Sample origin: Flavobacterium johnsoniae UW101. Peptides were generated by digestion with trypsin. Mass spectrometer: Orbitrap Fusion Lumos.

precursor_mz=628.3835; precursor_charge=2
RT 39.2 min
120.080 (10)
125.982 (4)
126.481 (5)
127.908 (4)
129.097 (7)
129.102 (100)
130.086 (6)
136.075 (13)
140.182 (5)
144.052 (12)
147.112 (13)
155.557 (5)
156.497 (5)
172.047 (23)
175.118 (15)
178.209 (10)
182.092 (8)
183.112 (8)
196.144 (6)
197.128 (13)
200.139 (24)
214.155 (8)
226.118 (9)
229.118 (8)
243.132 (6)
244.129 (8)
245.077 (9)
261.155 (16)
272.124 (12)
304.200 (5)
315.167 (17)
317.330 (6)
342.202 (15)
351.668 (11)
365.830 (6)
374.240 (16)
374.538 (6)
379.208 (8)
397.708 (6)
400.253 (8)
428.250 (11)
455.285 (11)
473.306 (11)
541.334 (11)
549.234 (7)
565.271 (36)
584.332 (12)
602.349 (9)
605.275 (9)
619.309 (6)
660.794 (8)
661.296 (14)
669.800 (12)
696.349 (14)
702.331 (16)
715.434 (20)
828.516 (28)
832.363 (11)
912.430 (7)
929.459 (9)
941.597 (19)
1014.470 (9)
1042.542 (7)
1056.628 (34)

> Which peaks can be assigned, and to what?
147.112 (y1) | 261.155 (y2) | 374.240 (y3) | 473.306 (y4) | 602.349 (y5) | 715.434 (y6) | 828.516 (y7) | 941.597 (y8) | 1056.628 (y9) | 200.139 (b2) | 315.167 (b3) | 428.250 (b4) | 541.334 (b5) | 129.102 (y1-H2O) | 130.086 (y1-NH3) | 244.129 (y2-NH3) | 183.112 (b2-NH3) | 400.253 (a4) | 342.202 (internal DIL) | 455.285 (internal DILL)

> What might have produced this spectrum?
AKDILLEVLNK
Posterior probability: 99%
Lower-ranked matches: none

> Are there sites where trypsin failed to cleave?
1, located after K2.